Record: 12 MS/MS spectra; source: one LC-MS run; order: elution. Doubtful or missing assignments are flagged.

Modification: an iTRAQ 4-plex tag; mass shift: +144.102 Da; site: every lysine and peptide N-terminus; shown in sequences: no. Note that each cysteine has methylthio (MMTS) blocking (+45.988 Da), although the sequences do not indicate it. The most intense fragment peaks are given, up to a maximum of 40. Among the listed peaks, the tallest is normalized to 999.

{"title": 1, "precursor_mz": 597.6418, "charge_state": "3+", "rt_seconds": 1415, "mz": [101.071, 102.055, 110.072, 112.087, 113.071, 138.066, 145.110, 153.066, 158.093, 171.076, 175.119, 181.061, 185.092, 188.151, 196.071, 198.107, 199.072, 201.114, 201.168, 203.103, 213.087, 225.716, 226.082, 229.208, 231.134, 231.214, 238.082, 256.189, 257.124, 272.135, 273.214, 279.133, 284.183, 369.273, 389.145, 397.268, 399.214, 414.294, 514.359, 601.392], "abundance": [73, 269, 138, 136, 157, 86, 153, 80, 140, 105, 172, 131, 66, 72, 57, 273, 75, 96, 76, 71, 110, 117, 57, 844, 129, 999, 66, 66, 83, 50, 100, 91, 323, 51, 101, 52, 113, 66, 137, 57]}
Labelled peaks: y1 +R = 175.12, b2 +RL = 414.29, y1-NH3 = 158.09, y2-NH3 = 272.14, b2-NH3 = 397.27, a1 = 273.21, a3 = 514.36, immonium Q = 101.07, immonium E = 102.06, immonium R-NH3 = 112.09, cleaved tag = 145.11
ID: RLQSIGTENTEENR
P(correct): 60%
Next best: none of these (confidence 40%)
Neutral mass: 1789.904 Da

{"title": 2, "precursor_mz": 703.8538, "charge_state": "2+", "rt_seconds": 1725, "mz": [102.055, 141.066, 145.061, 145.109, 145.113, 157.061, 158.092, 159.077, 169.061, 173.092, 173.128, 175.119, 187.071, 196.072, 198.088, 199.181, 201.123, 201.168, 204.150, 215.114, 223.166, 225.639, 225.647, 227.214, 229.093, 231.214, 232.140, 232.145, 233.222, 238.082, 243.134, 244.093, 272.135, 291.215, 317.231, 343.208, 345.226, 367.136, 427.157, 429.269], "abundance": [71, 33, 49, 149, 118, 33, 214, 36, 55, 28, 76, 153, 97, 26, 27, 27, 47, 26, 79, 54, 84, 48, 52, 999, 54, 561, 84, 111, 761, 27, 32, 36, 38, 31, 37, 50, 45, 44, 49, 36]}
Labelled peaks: y1 +R = 175.12, b1 +S = 232.14, b2 +L = 345.23, y1-NH3 = 158.09, y2-NH3 = 215.11, y3-NH3 = 272.14, a1 = 204.15, a2 = 317.23, immonium E = 102.06, cleaved tag = 145.11
ID: SLLEGEGSSGGGGR
P(correct): 60%
Next best: none of these (confidence 40%)
Neutral mass: 1405.693 Da

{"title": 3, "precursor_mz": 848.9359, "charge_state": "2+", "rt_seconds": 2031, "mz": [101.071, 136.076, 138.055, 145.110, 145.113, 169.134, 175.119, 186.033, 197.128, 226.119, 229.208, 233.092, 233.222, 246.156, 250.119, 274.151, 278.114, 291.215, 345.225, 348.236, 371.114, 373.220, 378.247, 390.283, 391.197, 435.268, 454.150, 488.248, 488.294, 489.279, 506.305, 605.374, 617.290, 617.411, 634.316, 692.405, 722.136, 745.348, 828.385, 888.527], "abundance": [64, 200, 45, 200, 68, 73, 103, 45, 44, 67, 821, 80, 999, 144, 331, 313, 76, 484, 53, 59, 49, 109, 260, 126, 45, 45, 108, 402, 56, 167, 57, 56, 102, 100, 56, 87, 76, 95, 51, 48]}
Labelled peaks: y1 +K = 291.22, y2 +S = 378.25, y3 +Q = 506.31, y4 +V = 605.37, y5 +S = 692.41, b1 +E = 274.15, b2 +V = 373.22, b3 +D = 488.25, b4 +E = 617.29, b5 +Q = 745.35, y3-H2O = 488.29, y3-NH3 = 489.28, y7-CH4SO = 888.53, b6-CH4SO = 828.39, a1 = 246.16, a2 = 345.23, immonium Q = 101.07, cleaved tag = 145.11
ID: EVDEQM(+15.99)LSVQSK
P(correct): 99%
Chemical formula: C65[13C]6H121N17[15N]2O26S; Calculated mass: 1695.8593 Da; Protein's organism: Mus musculus; Neutral mass: 1695.857 Da

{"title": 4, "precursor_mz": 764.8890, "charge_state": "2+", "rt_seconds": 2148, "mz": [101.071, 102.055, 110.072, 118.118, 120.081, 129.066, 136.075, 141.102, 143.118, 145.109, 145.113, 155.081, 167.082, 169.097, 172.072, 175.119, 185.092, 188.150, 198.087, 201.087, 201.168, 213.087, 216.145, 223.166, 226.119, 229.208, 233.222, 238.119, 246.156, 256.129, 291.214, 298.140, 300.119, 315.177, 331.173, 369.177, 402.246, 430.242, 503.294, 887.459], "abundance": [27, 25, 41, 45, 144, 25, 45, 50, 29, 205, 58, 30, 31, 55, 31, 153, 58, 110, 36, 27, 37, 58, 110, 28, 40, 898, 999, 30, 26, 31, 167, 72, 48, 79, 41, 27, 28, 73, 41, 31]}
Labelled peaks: y1 +R = 175.12, y5 = 503.29, y9 = 887.46, b1 +A = 216.15, b3 +VD = 430.24, a1 = 188.15, a3 = 402.25, immonium E = 102.06, cleaved tag = 145.11
ID: AVDPDSPAEASGLR
P(correct): 90%
Chemical formula: C61[13C]3H105N18[15N]O24; Calculated mass: 1527.7651 Da; Protein's organism: Mus musculus; Neutral mass: 1527.763 Da

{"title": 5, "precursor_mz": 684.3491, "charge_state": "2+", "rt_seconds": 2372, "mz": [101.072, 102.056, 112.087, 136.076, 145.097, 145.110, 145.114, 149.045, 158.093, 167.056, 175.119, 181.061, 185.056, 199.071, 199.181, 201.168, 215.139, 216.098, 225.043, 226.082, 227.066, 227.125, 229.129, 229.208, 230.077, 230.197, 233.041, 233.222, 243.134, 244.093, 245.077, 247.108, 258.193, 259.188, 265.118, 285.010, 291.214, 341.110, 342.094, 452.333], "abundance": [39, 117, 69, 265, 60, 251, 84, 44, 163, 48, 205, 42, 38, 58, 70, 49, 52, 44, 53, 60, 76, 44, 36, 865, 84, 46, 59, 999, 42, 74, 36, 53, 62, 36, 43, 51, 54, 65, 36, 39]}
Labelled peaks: y1 +R = 175.12, b1 +L = 258.19, y1-NH3 = 158.09, y2-NH3 = 229.13, a1 = 230.20, immonium E = 102.06, immonium R-NH3 = 112.09, immonium Y = 136.08, cleaved tag = 145.11
ID: LIEDNEYTAR
P(correct): 30%
Next best: IIEDNEYTAR (confidence 30%); none of these (confidence 40%)
The I/L forms fit the peaks equally well.
Neutral mass: 1366.684 Da

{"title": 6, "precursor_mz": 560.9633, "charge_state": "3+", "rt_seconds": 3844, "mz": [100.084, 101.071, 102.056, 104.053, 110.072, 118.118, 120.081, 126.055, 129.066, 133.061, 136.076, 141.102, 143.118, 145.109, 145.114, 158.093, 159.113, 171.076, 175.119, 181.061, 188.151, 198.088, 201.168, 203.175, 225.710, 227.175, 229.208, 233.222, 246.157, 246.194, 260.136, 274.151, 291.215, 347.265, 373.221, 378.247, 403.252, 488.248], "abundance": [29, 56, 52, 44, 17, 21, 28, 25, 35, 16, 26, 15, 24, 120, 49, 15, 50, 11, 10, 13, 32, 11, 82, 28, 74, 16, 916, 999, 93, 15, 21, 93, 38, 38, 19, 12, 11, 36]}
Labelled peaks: y1 +K = 291.22, y2 +S = 378.25, y6(2+) = 403.25, b1 +E = 274.15, b2 +V = 373.22, b3 +D = 488.25, a1 = 246.16, immonium Q = 101.07, immonium E = 102.06, immonium M = 104.05, cleaved tag = 145.11
ID: EVDEQMLSVQSK
P(correct): 90%
Chemical formula: C65[13C]6H121N17[15N]2O25S; Calculated mass: 1679.8644 Da; Protein's organism: Mus musculus; Neutral mass: 1679.868 Da

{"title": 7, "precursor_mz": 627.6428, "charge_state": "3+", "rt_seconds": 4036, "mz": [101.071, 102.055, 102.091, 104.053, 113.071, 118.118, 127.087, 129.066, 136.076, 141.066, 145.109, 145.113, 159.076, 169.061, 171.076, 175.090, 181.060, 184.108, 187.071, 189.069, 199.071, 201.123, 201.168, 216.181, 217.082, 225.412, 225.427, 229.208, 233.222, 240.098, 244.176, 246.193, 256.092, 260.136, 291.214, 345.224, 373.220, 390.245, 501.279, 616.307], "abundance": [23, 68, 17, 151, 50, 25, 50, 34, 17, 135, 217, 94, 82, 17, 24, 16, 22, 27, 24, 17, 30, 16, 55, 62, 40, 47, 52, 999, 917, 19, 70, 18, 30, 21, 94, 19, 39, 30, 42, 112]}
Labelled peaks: y1 +K = 291.21, b1 +V = 244.18, b2 +E = 373.22, b3 +Q = 501.28, b4 +D = 616.31, a1 = 216.18, a2 = 345.22, immonium Q = 101.07, immonium E = 102.06, immonium M = 104.05, cleaved tag = 145.11
ID: VEQDLAMGTDAEGEK
P(correct): 90%
Chemical formula: C72[13C]6H129N19[15N]2O30S; Calculated mass: 1879.9077 Da; Protein's organism: Mus musculus; Neutral mass: 1879.907 Da

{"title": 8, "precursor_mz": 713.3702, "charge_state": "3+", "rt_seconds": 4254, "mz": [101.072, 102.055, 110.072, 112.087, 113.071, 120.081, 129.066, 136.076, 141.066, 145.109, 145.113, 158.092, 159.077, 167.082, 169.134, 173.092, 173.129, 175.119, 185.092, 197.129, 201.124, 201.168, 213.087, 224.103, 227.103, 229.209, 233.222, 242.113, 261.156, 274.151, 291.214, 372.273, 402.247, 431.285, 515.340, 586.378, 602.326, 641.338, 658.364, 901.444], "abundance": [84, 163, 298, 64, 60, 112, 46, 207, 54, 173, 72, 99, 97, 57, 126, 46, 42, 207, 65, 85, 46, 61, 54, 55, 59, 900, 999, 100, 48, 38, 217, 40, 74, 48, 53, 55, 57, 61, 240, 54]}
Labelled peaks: y1 +K = 291.21, b4 = 658.36, b6 +EN = 901.44, y2-NH3 = 402.25, b4-NH3 = 641.34, a3 = 515.34, immonium Q = 101.07, immonium E = 102.06, immonium R-NH3 = 112.09, immonium Y = 136.08, cleaved tag = 145.11
ID: LREDENAEPVGTTYQK
P(correct): 60%
Next best: none of these (confidence 40%)
Neutral mass: 2137.089 Da

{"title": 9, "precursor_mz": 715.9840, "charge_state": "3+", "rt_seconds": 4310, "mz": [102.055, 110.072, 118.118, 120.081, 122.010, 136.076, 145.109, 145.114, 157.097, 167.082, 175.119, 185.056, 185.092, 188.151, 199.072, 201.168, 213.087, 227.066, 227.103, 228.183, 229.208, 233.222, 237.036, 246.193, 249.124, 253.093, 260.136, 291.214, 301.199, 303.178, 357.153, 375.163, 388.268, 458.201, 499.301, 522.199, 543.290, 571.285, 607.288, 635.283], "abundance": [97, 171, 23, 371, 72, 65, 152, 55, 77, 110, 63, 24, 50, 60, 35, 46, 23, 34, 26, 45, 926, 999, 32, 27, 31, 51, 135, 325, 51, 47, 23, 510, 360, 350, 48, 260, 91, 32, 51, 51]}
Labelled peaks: y1 +K = 291.21, y2 +P = 388.27, b1 +D = 260.14, b2 +D = 375.16, b3 +M(+15.99) = 522.20, b4 +I = 635.28, y3-H2O = 499.30, b2-H2O = 357.15, b3-CH4SO = 458.20, b4-CH4SO = 571.29, a4 = 607.29, immonium E = 102.06, immonium F = 120.08, cleaved tag = 145.11
ID: DDM(+15.99)IFEDCGNVPSEPK
P(correct): 90%
Chemical formula: C84[13C]6H140N20[15N]2O32S3; Calculated mass: 2144.9308 Da; Protein's organism: Mus musculus; Neutral mass: 2144.930 Da

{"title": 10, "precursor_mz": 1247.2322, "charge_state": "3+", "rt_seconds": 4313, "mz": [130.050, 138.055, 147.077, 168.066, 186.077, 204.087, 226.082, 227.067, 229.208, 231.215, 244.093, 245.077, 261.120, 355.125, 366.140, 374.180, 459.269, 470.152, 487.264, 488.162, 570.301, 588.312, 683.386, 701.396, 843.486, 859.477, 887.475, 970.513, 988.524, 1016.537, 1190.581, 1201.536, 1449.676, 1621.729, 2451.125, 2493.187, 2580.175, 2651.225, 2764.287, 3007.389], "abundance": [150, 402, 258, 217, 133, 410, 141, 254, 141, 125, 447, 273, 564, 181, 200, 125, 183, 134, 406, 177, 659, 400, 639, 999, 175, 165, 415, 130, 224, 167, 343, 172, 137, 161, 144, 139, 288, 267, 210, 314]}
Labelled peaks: y1 +Q = 147.08, y2 +N = 261.12, b2 +DN = 374.18, b3 +L = 487.26, b4 +T = 588.31, b5 +L = 701.40, b6 +W = 887.48, b7 +T = 988.52, b9 +SD = 1190.58, b11 +MQ = 1449.68, b13 +GD = 1621.73, b19 = 2451.13, b20 +E = 2580.18, b21 +A = 2651.23, b22 +L = 2764.29, b24 +QD = 3007.39, y1-NH3 = 130.05, y2-NH3 = 244.09, y4-NH3 = 488.16, b4-H2O = 570.30, b5-H2O = 683.39, b7-H2O = 970.51, a3 = 459.27, a6 = 859.48, ED-H2O internal = 227.07, ED internal = 245.08
ID: DNLTLWTSDMQGDGEEQNKEALQDVEDENQ
P(correct): 99%
Chemical formula: C148[13C]6H239N41[15N]2O63S; Calculated mass: 3738.6683 Da; Protein's organism: Mus musculus; Neutral mass: 3738.675 Da

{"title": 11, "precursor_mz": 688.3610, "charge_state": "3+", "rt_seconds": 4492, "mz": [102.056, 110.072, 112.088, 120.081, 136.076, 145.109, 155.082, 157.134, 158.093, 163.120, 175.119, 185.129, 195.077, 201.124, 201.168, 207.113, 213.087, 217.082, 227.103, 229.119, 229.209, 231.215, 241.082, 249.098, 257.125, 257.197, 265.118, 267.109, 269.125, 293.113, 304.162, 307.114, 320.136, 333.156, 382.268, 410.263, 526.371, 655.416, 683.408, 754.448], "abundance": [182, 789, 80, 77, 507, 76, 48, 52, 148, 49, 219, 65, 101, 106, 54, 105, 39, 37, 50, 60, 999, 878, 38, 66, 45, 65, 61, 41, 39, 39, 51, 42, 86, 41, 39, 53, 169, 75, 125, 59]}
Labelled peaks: y1 +R = 175.12, y2 +E = 304.16, b3 +KHE = 683.41, b4 +A = 754.45, y1-NH3 = 158.09, a2 = 526.37, a3 = 655.42, immonium E = 102.06, immonium H = 110.07, immonium R-NH3 = 112.09, immonium Y = 136.08, cleaved tag = 145.11
ID: KHEAIETDIAAYEER
P(correct): 90%
Chemical formula: C84[13C]6H143N23[15N]2O30; Calculated mass: 2062.0575 Da; Protein's organism: Mus musculus; Neutral mass: 2062.061 Da

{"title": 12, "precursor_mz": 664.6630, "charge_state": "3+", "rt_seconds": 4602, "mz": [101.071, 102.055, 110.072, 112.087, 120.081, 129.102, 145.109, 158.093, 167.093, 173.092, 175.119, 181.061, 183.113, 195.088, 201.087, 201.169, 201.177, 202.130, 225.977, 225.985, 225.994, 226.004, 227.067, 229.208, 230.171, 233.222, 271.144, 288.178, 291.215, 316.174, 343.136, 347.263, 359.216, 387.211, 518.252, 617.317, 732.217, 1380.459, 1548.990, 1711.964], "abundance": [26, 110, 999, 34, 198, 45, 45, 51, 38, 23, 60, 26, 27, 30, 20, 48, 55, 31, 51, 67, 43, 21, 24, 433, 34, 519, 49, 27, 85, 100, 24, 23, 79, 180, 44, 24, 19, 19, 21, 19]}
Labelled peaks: y1 +K = 291.22, b1 +G = 202.13, b2 +N = 316.17, b3 +A = 387.21, b4 +M = 518.25, b5 +V = 617.32, a2 = 288.18, a3 = 359.22, GH-CO internal = 167.09, AE-CO internal = 173.09, GH internal = 195.09, AE internal = 201.09, immonium E = 102.06, immonium H = 110.07, immonium F = 120.08, cleaved tag = 145.11
ID: GNAMVEEGHFAAEDVK
P(correct): 90%
Chemical formula: C80[13C]6H134N22[15N]2O28S; Calculated mass: 1990.9662 Da; Protein's organism: Mus musculus; Neutral mass: 1990.967 Da

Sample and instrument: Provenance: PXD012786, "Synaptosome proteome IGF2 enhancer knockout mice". This one is from Mus musculus. Recorded for this sample: strain: 129S1 background; material: striatal synaptosomes; itraq channels: wild type and Igf2 enhancer knockout striatum pools. Digestion enzyme: trypsin. The data come from Q Exactive.